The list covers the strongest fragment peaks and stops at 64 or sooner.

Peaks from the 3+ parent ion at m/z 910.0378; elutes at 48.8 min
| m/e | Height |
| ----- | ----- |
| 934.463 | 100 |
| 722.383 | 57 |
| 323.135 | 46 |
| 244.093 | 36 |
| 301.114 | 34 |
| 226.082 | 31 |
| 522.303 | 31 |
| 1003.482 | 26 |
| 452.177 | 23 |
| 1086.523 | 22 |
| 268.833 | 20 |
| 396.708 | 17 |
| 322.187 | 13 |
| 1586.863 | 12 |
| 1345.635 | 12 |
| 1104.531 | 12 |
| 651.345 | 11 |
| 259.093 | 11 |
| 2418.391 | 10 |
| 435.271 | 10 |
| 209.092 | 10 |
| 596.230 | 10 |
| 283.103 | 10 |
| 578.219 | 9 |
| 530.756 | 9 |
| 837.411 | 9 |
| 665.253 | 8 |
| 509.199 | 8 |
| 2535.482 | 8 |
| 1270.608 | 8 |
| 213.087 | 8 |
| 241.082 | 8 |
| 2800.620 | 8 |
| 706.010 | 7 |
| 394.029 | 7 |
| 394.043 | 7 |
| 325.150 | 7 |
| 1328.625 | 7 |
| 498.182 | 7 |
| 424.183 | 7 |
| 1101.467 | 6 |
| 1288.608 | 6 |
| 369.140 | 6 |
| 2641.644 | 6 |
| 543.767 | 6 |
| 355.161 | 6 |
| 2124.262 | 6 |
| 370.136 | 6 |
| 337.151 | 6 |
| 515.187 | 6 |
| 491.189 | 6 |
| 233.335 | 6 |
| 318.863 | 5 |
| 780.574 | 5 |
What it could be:
#1 (-17.03)-QPNEGSSSQEEEGPSTS(+79.97)PDAESLFR (99%)
Molecular formula: C108H163N30O51P; Theoretical neutral mass: 2727.0821 Da; Precursor mass error: +3.5 ppm; Matched intensity: 72%; Bond coverage: 13 of 24; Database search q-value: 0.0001; Protein's organism: Homo sapiens; Residues whose order the peaks leave open: Q1-P2, S7-T16, F24-R25
Identified fragments: 322.187 -> y2+ | 435.271 -> y3+ | 522.303 -> y4+ | 651.345 -> y5+ | 722.383 -> y6+ | 837.411 -> y7+ | 934.463 -> y8+ | 1101.467 -> y9+ | 209.092 -> b2+ | 323.135 -> b3+ | 452.177 -> b4+ | 509.199 -> b5+ | 596.230 -> b6+ | 1003.482 -> y9-H3PO4+ | 1104.531 -> y10-H3PO4+ | 1288.608 -> y12-H3PO4+ | 1345.635 -> y13-H3PO4+ | 491.189 -> b5-H2O+ | 578.219 -> b6-H2O+ | 665.253 -> b7-H2O+ | 424.183 -> a4+ | 213.087 -> int(PD) | 226.082 -> int(NE-H2O) | 241.082 -> int(EE-H2O) | 244.093 -> int(NE) | 259.093 -> int(EE) | 283.103 -> int(NEG-H2O) | 301.114 -> int(NEG)

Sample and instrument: Derived from Homo sapiens. Recorded for this sample: strain: U2OS expressing HA-RelA; material: HA-RelA immunoprecipitate from cell lysate; genotype: stable HA-RelA expression; extract: TiO2 phosphopeptide enrichment; medium: DMEM with 10% fetal bovine serum. Digest: trypsin. Instrument: Q Exactive HF; fragmentation: CID.